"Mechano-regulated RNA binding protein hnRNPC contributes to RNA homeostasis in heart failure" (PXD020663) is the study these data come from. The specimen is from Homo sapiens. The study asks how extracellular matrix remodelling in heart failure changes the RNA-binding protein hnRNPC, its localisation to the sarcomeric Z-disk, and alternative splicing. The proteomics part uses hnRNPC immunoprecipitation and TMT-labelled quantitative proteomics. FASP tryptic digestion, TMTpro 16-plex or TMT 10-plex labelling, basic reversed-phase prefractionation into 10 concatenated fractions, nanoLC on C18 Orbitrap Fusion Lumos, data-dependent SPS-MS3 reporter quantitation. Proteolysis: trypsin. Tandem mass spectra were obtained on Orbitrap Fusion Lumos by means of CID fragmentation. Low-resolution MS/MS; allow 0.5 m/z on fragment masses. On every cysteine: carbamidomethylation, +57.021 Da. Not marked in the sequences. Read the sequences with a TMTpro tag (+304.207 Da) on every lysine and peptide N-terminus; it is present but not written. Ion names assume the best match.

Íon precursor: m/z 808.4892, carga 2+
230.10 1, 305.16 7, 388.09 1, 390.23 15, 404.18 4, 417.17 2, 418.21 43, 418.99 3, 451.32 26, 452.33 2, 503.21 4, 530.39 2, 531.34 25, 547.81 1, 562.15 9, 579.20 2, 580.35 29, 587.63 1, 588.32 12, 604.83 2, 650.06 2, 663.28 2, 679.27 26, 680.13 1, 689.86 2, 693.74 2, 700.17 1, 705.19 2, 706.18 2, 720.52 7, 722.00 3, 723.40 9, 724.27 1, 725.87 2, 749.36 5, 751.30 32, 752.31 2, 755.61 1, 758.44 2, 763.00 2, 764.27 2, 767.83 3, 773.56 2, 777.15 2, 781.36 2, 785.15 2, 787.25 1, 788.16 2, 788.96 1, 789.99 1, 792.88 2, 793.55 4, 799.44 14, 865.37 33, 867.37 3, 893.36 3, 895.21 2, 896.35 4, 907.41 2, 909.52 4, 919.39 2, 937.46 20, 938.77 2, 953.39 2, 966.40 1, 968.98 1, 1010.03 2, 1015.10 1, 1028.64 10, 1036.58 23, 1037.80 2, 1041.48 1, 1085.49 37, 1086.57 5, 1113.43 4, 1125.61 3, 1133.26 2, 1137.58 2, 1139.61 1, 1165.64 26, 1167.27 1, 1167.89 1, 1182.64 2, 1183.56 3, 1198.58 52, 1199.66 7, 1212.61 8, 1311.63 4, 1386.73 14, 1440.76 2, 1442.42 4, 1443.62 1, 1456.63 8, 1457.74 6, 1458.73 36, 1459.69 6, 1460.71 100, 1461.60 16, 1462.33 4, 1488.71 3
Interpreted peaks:
y1	451.32
y2	580.35
y3	679.27
y4	865.37
y5	1028.64
y6	1085.49
y7	1198.58
b1	418.21
b2	531.34
b3	588.32
b4	751.30
b5	937.46
b6	1036.58
b7	1165.64
y2-H2O	562.15
a1	390.23
a2	503.21
a4	723.40
a5	909.52
p-H2O²⁺	799.44
y1 isotope	452.33
y3 isotope	680.13
b4 isotope	752.31
y6 isotope	1086.57
y7 isotope	1199.66
Sequence: IIGYWVEK
P(correct): 0.99
Mods: only the fixed ones
Calculated monoisotopic mass: 1614.9631 Da
Error: +0.5 ppm
Explained intensity: 57%
Cleavages seen: 7 of 7
Protein match: Titin (TTN, Q8WZ42)
Location: 29799-29806
Species: Homo sapiens
Residues the ladder does not order: none